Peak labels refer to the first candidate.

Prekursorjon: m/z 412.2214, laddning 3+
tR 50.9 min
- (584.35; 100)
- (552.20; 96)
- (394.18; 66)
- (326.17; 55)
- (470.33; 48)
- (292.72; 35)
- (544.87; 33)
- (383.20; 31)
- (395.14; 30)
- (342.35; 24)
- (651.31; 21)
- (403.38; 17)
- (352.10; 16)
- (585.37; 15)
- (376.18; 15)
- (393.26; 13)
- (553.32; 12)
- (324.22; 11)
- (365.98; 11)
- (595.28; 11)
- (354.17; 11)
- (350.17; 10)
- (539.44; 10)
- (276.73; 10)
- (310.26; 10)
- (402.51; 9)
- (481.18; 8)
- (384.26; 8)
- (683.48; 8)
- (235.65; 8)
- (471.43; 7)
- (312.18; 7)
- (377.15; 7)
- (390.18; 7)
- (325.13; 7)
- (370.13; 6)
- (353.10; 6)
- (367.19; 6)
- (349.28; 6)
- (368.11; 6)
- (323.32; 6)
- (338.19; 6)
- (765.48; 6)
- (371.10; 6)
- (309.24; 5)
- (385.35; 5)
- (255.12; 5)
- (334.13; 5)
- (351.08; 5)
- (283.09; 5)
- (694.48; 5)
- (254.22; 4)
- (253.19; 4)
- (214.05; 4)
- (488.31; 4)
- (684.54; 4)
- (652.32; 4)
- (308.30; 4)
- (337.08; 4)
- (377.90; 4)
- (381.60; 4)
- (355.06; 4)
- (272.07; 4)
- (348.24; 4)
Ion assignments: 470.33 y4, 584.35 y5 +N, 292.72 y5++, 683.48 y6 +V, 342.35 y6++, 377.90 y7++ +A, 334.13 b3 +M[Oxidation]DA, 481.18 b4 +F, 552.20 b5 +A, 276.73 b5++, 651.31 b6 +V, 326.17 b6++, 383.20 b7++ +N, 471.43 y4 isotope, 553.32 b5 isotope, 585.37 y5 isotope, 652.32 b6 isotope, 684.54 y6 isotope
Best match: M[Oxidation]DAFAVNPLIK - high, 99%
Mods: oxidation on M1; Calculated monoisotopic mass: 1233.6427 Da; Matched intensity: 53%; Bond coverage: 5 of 10; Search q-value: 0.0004

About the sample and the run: Sample conditions: run type: fraction series; organism: Methanosaeta and Candidatus Velamenicoccus archaeovorus (enrichment culture); material: cells; medium: methanogenic medium with limonene as carbon source; fraction: gel slice 01. Peptides were generated by digestion with trypsin. Mass spectrometer: LTQ Orbitrap Velos. Fragmentation method: CID. Expect fragment mass errors of up to 0.5 m/z.